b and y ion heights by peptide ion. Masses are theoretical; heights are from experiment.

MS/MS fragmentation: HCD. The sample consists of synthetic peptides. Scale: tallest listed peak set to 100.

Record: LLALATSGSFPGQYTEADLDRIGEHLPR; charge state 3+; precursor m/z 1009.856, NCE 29
175.119  5.4 y1+
227.175  53.6 b2+
272.172  8.3 y2+
298.213  100.0 b3+
385.256  3.3 y3+
411.297  13.1 b4+
482.334  9.5 b5+
489.286  4.8 y8++
522.315  13.6 y4+
583.381  3.9 b6+
603.341  9.2 y10++
696.373  5.8 y12++
708.379  2.1 y6+
814.467  3.0 b9+
821.463  3.0 y7+
892.950  3.0 y15++
956.979  2.4 y16++
977.564  10.8 y8+
985.490  5.7 y17++
1034.016  65.3 y18++
1107.551  18.6 y19++
1151.067  14.7 y20++
1179.577  30.5 y21++
1205.675  6.3 y10+
1223.093  42.7 y22++
1273.617  37.1 y23++
1309.136  22.6 y24++
1365.678  5.8 y25++
1401.196  4.6 y26++

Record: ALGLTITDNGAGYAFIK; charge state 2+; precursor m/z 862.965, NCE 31
147.113  24.0 y1+
185.128  32.2 b2+
242.150  64.6 b3+
260.197  15.1 y2+
355.234  15.5 b4+
407.265  26.9 y3+
456.282  28.0 b5+
478.302  25.4 y4+
641.366  13.4 y5+
698.387  24.2 y6+
769.424  11.8 y7+
826.446  33.9 y8+
827.446  9.0 y16++
940.489  27.8 y9+
1055.516  48.0 y10+
1156.563  100.0 y11+
1269.647  50.9 y12+
1370.695  54.4 y13+

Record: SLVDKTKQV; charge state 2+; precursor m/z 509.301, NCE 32
118.086  4.2 y1+
201.123  100.0 b2+
246.145  12.6 y2+
300.192  9.0 b3+
302.195  2.8 y5++
359.708  10.3 y6++
374.240  15.7 y3+
386.732  2.4 b7++
409.243  36.5 y7++
415.219  5.7 b4+
450.761  16.0 b8++
465.785  12.6 y8++
475.287  14.7 y4+
543.314  4.6 b5+
603.382  20.5 y5+
644.361  10.8 b6+
718.409  57.6 y6+
772.456  13.3 b7+
817.478  59.4 y7+
900.515  1.5 b8+
930.562  1.1 y8+

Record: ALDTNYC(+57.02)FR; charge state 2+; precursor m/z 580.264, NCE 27
175.119  5.5 y1+
185.128  34.5 b2+
300.155  13.8 b3+
322.187  6.9 y2+
323.144  0.4 y4++
380.166  1.3 y5++
401.203  4.5 b4+
430.690  2.0 y6++
482.218  20.4 y3+
488.203  1.1 y7++
515.246  1.5 b5+
544.745  2.1 y8++
645.281  25.6 y4+
678.309  1.2 b6+
759.324  28.4 y5+
860.372  36.9 y6+
975.399  100.0 y7+
985.408  0.5 b8+
1088.483  1.4 y8+

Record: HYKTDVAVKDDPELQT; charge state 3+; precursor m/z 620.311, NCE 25
120.066  11.8 y1+
248.124  24.6 y2+
301.130  9.6 b2+
323.153  2.1 b5++
361.208  4.2 y3+
372.687  4.1 b6++
408.206  4.6 b7++
429.224  1.2 b3+
457.740  5.4 b8++
521.788  2.3 b9++
530.272  0.8 b4+
579.301  3.7 b10++
587.304  2.7 y5+
636.815  22.1 b11++
645.299  4.4 b5+
685.341  3.1 b12++
744.367  4.6 b6+
749.862  89.6 b13++
806.404  100.0 b14++
815.405  5.6 b7+
861.433  1.6 y15++
870.434  16.7 b15++
914.473  9.3 b8+
945.452  1.4 y8+
1042.568  1.0 b9+
1044.521  0.5 y9+
1115.558  0.6 y10+
1157.595  0.7 b10+
1272.622  2.0 b11+

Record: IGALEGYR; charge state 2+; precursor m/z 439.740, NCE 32
171.113  30.7 b2+
175.119  7.2 y1+
242.150  17.8 b3+
319.169  1.2 y5++
338.182  1.0 y2+
355.234  0.5 b4+
395.204  24.6 y3+
524.246  29.9 y4+
637.330  21.7 y5+
708.367  26.8 y6+
765.389  100.0 y7+

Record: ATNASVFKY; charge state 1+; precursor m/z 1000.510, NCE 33
173.092  11.7 b2+
287.135  100.0 b3+
310.176  93.0 y2+
358.172  97.5 b4+
445.204  71.9 b5+
457.245  80.7 y3+
544.273  35.2 b6+
556.313  22.3 y4+
643.345  31.2 y5+
691.341  19.0 b7+
714.382  16.2 y6+
819.436  7.7 b8+
828.425  13.9 y7+

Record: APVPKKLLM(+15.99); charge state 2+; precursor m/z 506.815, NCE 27
166.053  28.9 y1+
169.097  86.6 b2+
268.166  52.0 b3+
279.137  6.9 y2+
324.709  0.5 y5++
365.218  1.3 b4+
367.750  0.2 b7++
373.236  32.8 y6++
392.221  1.7 y3+
422.770  21.4 y7++
424.292  4.5 b8++
471.296  49.8 y8++
493.313  0.5 b5+
520.316  5.4 y4+
621.408  1.0 b6+
648.411  3.1 y5+
734.492  2.4 b7+
745.464  100.0 y6+
844.532  14.1 y7+
847.576  7.5 b8+
941.585  1.9 y8+

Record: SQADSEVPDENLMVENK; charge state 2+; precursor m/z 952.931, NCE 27
147.113  1.0 y1+
216.098  14.2 b2+
261.156  3.9 y2+
287.135  6.2 b3+
390.198  8.6 y3+
402.162  8.9 b4+
489.194  3.4 b5+
489.267  7.3 y4+
594.782  0.8 y10++
618.237  14.3 b6+
620.307  5.5 y5+
644.316  0.9 y11++
717.305  26.7 b7+
733.391  1.8 y6+
814.358  0.3 b8+
845.385  1.3 y15++
847.434  3.0 y7+
929.385  0.8 b9+
976.477  2.5 y8+
1058.427  0.8 b10+
1091.504  1.9 y9+
1188.557  100.0 y10+
1285.554  1.9 b12+
1287.625  12.9 y11+
1416.667  4.2 y12+
1503.700  3.5 y13+
1515.663  1.2 b14+
1618.726  1.9 y14+
1644.706  0.3 b15+
1689.764  1.6 y15+

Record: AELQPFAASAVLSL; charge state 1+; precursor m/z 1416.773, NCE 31
201.087  48.8 b2+
219.134  3.6 y2+
314.171  51.6 b3+
442.230  38.8 b4+
539.282  11.6 b5+
686.351  31.8 b6+
757.388  100.0 b7+
828.425  70.9 b8+
915.457  37.5 b9+
975.551  20.9 y10+
986.494  43.2 b10+
1085.563  37.1 b11+
1198.647  5.4 b12+

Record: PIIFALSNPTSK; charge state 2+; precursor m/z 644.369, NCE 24
147.113  5.7 y1+
211.144  100.0 b2+
234.145  6.1 y2+
324.228  59.9 b3+
432.245  16.8 y4+
471.297  16.4 b4+
539.301  5.7 y10++
542.334  24.9 b5+
546.288  12.9 y5+
633.320  39.7 y6+
655.418  15.5 b6+
742.450  5.5 b7+
746.404  37.2 y7+
817.441  50.2 y8+
856.493  3.7 b8+
964.510  82.9 y9+
1077.594  81.0 y10+
1190.678  6.5 y11+

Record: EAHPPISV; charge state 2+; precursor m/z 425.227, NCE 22
118.086  33.4 y1+
201.087  0.6 b2+
205.118  100.0 y2+
266.629  0.8 b5++
318.202  0.6 y3+
323.171  1.9 b6++
338.146  14.6 b3+
366.687  5.3 b7++
415.255  0.6 y4+
435.199  2.5 b4+
512.308  3.6 y5+
532.251  4.0 b5+
645.336  76.8 b6+
649.367  1.2 y6+
732.367  42.0 b7+